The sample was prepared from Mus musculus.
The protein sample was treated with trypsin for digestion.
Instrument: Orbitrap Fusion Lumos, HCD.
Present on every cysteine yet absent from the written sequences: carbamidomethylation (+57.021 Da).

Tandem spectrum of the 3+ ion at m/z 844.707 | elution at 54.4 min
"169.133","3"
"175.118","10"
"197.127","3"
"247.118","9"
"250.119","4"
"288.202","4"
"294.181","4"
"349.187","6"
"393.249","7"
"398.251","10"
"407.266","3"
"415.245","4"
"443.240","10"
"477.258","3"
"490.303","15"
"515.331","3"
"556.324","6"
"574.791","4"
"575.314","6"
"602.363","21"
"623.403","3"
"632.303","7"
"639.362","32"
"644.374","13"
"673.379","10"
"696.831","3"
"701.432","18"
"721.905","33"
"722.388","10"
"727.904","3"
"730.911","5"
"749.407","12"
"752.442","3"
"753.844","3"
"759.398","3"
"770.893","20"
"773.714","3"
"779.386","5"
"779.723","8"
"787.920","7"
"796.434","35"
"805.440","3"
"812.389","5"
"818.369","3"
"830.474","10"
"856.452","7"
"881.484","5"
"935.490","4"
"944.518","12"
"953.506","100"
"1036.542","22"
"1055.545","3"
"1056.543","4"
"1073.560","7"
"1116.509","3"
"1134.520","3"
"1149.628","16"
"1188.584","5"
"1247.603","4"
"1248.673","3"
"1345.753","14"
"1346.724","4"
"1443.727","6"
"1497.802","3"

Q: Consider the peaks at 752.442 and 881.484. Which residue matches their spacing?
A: Gap of 129.042 observed, consistent with residue mass 129.043 for glutamate (E).

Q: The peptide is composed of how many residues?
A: 20 residues in total.

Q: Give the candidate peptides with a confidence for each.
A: LQRPKEES[Phospho]S[Phospho]EDENEVSNILR
Certainty: 99%

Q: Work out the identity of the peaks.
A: 175.12: y(1) | 288.20: y(2) | 398.25: b(3) | 515.33: y(4) | 602.36: y(5) | 623.40: b(5) | 701.43: y(6) | 752.44: b(6) | 830.47: y(7) | 881.48: b(7) | 944.52: y(8) | 1055.55: y(9)-H2O | 1056.54: y(9)-NH3 | 1073.56: y(9) | 1188.58: y(10)

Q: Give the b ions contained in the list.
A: b3, b5, b6 and b7.

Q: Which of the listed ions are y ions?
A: y1, y2, y4, y5, y6, y7, y8, y9 and y10.

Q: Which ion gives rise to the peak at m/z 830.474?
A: m/z 830.474, ion y(7), the last 7 residues (EVSNILR), charge 1+.